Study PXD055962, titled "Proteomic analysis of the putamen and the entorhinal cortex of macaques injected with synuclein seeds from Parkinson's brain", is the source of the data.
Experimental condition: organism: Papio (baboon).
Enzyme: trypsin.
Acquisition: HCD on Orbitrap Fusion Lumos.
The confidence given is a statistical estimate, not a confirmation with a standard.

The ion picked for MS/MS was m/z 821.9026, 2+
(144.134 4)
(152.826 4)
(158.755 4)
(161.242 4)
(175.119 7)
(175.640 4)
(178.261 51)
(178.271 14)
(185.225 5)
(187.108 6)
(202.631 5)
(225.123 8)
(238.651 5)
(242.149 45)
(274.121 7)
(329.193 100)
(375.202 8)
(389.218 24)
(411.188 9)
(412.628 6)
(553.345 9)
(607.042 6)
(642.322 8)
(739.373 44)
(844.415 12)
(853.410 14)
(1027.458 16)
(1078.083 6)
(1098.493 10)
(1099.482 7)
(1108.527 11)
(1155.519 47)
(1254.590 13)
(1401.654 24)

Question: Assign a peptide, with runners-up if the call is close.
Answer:
  IQFVGAC(+71.04)NPPTDPGR: high, 90%

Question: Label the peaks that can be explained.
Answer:
y1 +R: 175.12
y3 +PG: 329.19
y6 +PTD: 642.32
y7 +P: 739.37
y8 +N: 853.41
y9 +C(+71.04): 1027.46
y10 +A: 1098.49
y11 +G: 1155.52
y12 +V: 1254.59
y13 +F: 1401.65
b2 +IQ: 242.15
b3 +F: 389.22
b2-17: 225.12
int QFV: 375.20
int PPTD: 411.19

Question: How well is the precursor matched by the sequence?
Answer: A theoretical m/z of 821.9039 puts the error at -1.6 ppm.

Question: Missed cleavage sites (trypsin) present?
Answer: No.

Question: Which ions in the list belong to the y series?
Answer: y1, y3, y6, y7, y8, y9, y10, y11, y12 and y13.

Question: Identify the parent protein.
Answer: Cytoplasmic dynein 1 heavy chain 1 (DYNC1H1, A0A2I3M4W4, Papio anubis), residues 2706 to 2720.